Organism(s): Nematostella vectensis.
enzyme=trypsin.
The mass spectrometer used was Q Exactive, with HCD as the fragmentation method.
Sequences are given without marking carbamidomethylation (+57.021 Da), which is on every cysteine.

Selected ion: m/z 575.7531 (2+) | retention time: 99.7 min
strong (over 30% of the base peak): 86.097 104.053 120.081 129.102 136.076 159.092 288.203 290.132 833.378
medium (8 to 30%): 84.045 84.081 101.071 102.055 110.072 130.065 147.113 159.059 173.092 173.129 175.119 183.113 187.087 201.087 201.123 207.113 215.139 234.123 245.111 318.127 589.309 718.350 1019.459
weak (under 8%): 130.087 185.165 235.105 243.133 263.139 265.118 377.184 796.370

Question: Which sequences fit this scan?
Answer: MWDEWDLR (high, 99%)

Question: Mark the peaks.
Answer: imm(L/I) (86.097); imm(M) (104.053); a2 (290.132); y2 (288.203); y6 (833.378); imm(W) (159.092); imm(E) (102.055); y1 (175.119); y5 (718.350); imm(E-H2O) (84.045); y7 (1019.459); b2 (318.127); y4 (589.309)

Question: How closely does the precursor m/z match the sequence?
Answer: Since the calculated m/z is 575.7529, the error works out to +0.3 ppm.